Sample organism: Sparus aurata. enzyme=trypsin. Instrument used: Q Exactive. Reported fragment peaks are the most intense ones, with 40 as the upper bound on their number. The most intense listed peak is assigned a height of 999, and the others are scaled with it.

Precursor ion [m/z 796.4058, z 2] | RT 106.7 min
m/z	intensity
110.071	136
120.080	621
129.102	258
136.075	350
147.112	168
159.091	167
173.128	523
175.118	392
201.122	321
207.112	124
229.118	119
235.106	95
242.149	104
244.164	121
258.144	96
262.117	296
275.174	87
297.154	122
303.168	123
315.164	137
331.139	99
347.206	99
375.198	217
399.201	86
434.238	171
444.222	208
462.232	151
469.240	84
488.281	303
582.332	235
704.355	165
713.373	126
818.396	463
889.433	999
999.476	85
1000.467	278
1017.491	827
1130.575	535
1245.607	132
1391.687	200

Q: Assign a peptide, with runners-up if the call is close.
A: SLGGFLQANTDLAER
Estimated confidence: 99%

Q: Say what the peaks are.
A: imm. F at 120.080, a2 at 173.128, y1 at 175.118, b2 at 201.122, int DL at 229.118, int LQ at 242.149, b3 at 258.144, int GGF at 262.117, b4-H2O at 297.154, b4 at 315.164, y3 at 375.198, a5 at 434.238, b5-H2O at 444.222, b5 at 462.232, y4 at 488.281, y6 at 704.355, y7 at 818.396, y8 at 889.433, y9-H2O at 999.476, y9-NH3 at 1000.467, y9 at 1017.491, y10 at 1130.575, y13 at 1391.687

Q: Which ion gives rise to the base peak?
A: m/z 889.433 is labelled y8, which refers to the last 8 residues (ANTDLAER), charge 1+.

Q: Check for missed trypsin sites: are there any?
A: Zero.